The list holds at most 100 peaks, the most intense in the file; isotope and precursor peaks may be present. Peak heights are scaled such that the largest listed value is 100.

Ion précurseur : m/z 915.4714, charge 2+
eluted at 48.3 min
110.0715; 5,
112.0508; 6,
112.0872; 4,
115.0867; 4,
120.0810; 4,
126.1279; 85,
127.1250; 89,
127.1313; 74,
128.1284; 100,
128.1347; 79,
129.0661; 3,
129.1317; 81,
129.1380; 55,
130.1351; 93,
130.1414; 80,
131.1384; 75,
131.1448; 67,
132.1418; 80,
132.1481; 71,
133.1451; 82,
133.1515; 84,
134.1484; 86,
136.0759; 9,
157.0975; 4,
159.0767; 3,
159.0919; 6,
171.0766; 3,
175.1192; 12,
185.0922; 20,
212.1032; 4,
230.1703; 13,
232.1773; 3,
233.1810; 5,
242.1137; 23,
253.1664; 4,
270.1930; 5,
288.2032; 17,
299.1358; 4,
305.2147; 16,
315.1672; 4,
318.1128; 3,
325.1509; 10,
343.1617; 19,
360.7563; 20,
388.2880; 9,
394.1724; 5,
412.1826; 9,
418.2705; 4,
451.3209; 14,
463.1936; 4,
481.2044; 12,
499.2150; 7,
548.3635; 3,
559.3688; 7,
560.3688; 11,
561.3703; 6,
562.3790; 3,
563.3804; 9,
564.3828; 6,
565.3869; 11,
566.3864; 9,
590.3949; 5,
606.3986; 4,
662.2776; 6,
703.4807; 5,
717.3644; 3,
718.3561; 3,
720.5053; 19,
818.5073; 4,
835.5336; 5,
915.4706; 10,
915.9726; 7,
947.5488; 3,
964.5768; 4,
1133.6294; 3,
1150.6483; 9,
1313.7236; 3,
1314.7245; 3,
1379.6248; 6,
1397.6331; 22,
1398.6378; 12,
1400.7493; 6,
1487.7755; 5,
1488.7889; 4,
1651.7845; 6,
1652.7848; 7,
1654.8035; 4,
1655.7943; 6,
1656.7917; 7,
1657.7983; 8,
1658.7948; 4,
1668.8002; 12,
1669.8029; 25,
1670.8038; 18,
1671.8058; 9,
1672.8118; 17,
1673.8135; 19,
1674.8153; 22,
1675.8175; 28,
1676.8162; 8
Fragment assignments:
ion	m/z
y1	451.3209
y3	720.5053
y4	835.5336
y5	964.5768
y6	1150.6483
y7	1313.7236
y8	1400.7493
y9	1487.7755
b2	185.0922
b3	242.1137
b4	343.1617
b12	1379.6248
y2-NH3	590.3949
y3-NH3	703.4807
y4-NH3	818.5073
y5-NH3	947.5488
y6-NH3	1133.6294
b4-H2O	325.1509
b5-H2O	412.1826
b6-H2O	499.2150
b7-H2O	662.2776
a2	157.0975
a4	315.1672
prec++	915.4706
immonium R-NH3	112.0872
immonium Y	136.0759
immonium W	159.0919
cleaved tag	305.2147
tag reporter	126.1279
tag reporter	127.1250
tag reporter	127.1313
tag reporter	128.1284
tag reporter	128.1347
tag reporter	129.1317
tag reporter	129.1380
tag reporter	130.1351
tag reporter	130.1414
tag reporter	131.1384
tag reporter	131.1448
tag reporter	132.1418
tag reporter	132.1481
tag reporter	133.1451
tag reporter	133.1515
tag reporter	134.1484
prec++ isotope	915.9726
y7 isotope	1314.7245
y9 isotope	1488.7889
First choice: [Acetyl]-AAGTSSYWEDLRK[TMTpro] (prob. 99%)
Formula: C75[13C]7H125N19[15N]2O26
Calculated monoisotopic mass: 1828.9280 Da
Mass error: +0.1 ppm
Matched intensity: 77%
Bond coverage: 10 of 12
Taxon: Homo sapiens

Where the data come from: organism=Homo sapiens. Recorded for this sample: strain: LNCaP; material: nuclear lysate. enzyme=trypsin. Recorded with HCD fragmentation (instrument: Orbitrap Exploris 480).